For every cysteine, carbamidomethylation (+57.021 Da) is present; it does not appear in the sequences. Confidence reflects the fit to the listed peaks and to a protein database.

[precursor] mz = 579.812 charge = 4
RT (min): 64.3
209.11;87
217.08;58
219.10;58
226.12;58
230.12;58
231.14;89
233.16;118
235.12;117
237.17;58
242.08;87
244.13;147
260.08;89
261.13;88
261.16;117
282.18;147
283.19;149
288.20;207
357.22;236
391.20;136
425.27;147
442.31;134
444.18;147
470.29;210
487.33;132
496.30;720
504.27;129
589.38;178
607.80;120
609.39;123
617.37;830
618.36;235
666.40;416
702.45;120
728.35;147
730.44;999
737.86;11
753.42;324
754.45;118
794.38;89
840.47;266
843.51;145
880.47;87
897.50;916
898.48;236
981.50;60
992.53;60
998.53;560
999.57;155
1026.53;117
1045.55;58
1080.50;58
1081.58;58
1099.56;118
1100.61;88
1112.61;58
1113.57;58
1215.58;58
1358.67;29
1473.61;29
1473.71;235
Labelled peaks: 288.20 y2, 425.27 y3, 496.30 y4, 609.39 y5, 666.40 y6, 753.42 y7, 840.47 y8, 897.50 y9, 998.53 y10, 1099.56 y11, 607.80 y12²⁺, 1358.67 y14, 1473.71 y15, 244.13 b2, 470.29 b4, 617.37 b5, 730.44 b6, 880.47 y9-NH3, 981.50 y10-NH3, 1081.58 y11-H2O, 728.35 y15-H2O²⁺, 226.12 b2-H2O, 702.45 a6, 217.08 internal DT, 487.33 internal IIFL
Sequence: KDIIFLIDGSDTTGSSGIAHIR (99%)
Monoisotopic mass: 2315.2121 Da

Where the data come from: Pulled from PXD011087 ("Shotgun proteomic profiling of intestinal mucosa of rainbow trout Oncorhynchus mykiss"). This sample is of Oncorhynchus mykiss origin. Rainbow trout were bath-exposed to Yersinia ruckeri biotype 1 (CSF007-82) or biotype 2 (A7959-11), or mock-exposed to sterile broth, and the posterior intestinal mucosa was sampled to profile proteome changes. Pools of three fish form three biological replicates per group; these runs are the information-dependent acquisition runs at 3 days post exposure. Peptides were generated by digestion with trypsin. Instrument for these spectra: TripleTOF 5600.